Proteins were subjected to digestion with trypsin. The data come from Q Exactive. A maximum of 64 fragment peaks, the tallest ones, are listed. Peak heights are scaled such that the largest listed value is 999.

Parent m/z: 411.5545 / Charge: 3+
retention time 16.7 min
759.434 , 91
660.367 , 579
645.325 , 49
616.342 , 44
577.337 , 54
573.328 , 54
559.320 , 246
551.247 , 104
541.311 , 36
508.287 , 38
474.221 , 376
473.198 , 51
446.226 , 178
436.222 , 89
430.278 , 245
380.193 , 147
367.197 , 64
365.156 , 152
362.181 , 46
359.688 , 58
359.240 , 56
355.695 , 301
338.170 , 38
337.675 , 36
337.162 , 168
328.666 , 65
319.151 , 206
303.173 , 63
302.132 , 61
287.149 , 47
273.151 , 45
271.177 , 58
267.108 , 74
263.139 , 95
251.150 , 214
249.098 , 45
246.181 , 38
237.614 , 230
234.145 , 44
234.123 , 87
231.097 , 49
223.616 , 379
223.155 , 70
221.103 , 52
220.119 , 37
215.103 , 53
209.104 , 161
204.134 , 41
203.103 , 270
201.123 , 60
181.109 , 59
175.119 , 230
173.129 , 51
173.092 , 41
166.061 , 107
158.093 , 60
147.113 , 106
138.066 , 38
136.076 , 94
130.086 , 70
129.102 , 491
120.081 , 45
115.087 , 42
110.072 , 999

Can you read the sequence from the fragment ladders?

Precursor (3+) at m/z 411.5545: neutral mass 1231.642 Da.

For the y series, read from the C-terminus and start from water plus a proton (19.018):
y1 175.119: +156.101 = R
y3 359.240: +184.121 = a gap, perhaps A + L/I
y4 430.278: +71.038 = A
y5 559.320: +129.042 = E
y6 660.367: +101.047 = T
y7 759.434: +99.067 = V
MH+ minus the last y ion: 473.21 = a gap, not read here

Series: b; read from: N-terminus; start: a proton (1.007):
b2 209.104: +208.097 = a gap, perhaps A + H
b3 337.162: +128.058 = Q
b4 474.221: +137.059 = H

That gives [208.097 Da]QHVTEA[184.121 Da]R; these steps do not settle the rest.

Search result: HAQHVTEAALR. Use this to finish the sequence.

- HA: calculated 208.096, observed 208.097
- AL: calculated 184.121, observed 184.121
Total: 1231.642 Da calculated, 1231.642 Da from the precursor.

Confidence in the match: confident, 99%
Fragment matches: H immonium (110.072) | y(1)-NH3+ (158.093) | int. VT-CO (173.129) | y(1)+ (175.119) | a(2)+ (181.109) | int. VT (201.123) | int. TE-CO (203.103) | b(2)+ (209.104) | int. TE (231.097) | b(4)++ (237.614) | y(2)-NH3+ (271.177) | b(5)++ (287.149) | int. TEA (302.132) | b(3)-H2O+ (319.151) | b(6)-H2O++ (328.666) | b(3)+ (337.162) | b(6)++ (337.675) | y(3)+ (359.240) | y(4)+ (430.278) | a(4)+ (446.226) | b(4)+ (474.221) | y(5)-H2O+ (541.311) | y(5)+ (559.320) | y(6)+ (660.367) | y(7)+ (759.434)